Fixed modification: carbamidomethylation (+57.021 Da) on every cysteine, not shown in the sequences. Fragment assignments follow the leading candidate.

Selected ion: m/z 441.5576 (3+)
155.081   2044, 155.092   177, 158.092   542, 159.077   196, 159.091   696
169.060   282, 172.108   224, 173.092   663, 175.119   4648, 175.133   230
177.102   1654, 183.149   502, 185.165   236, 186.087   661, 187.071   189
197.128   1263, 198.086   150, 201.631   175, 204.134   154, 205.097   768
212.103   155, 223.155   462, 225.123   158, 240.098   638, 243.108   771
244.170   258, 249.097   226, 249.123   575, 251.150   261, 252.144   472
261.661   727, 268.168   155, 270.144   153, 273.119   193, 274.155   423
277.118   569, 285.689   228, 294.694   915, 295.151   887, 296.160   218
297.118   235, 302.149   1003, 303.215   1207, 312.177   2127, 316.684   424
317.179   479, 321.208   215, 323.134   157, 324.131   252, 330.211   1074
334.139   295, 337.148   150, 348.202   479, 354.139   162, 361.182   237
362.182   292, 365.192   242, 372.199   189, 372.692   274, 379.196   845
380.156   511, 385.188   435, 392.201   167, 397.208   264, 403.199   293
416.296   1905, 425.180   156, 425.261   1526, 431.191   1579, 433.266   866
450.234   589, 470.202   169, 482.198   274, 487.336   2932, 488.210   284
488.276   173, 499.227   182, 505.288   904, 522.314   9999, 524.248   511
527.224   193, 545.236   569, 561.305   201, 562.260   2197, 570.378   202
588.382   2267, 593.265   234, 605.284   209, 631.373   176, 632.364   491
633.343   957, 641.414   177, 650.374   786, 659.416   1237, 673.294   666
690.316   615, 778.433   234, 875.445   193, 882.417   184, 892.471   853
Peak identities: y1 +R at 175.12 | y2 +H at 312.18 | y3 +L at 425.26 | y4 +P at 522.31 | y4²⁺ at 261.66 | y5 +Q at 650.37 | y6 +Q at 778.43 | y8 +GG at 892.47 | b2 +PG at 155.08 | b3 +F at 302.15 | b4 +E at 431.19 | b5 +G at 488.21 | b6 +G at 545.24 | b7 +Q at 673.29 | y1-NH3 at 158.09 | y2-NH3 at 295.15 | y4-NH3 at 505.29 | y5-NH3 at 633.34 | y5-NH3²⁺ at 317.18 | y8-NH3 at 875.45 | b5-H2O at 470.20 | b6-H2O at 527.22 | a3 at 274.16 | a4 at 403.20 | internal-EG-CO at 159.08 | internal-EG-H2O at 169.06 | internal-GF-CO at 177.10 | internal-GQ at 186.09 | internal-EG at 187.07 | internal-GF at 205.10 | internal-LH-CO at 223.16 | internal-GGQ at 243.11 | internal-FE-CO at 249.12 | internal-LH at 251.15 | internal-FE at 277.12 | internal-GFE at 334.14 | internal-PLH at 348.20
Candidate: PGFEGGQQPLHR
Confidence: very strong, 99%
Formula: C58H87N19O17
Calculated mass: 1321.6527 Da
Share of listed intensity explained: 56%
Cleavages seen: 10 of 11
Organism: Pseudomonas aeruginosa

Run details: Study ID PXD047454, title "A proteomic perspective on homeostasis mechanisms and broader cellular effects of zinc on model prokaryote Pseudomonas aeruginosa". Organism of origin: Pseudomonas aeruginosa PAO1. Recorded for this sample: material: cells; medium: M9 minimal medium; time: 16 h (mid-log phase). The proteins had been digested by trypsin. The instrument used was Q Exactive.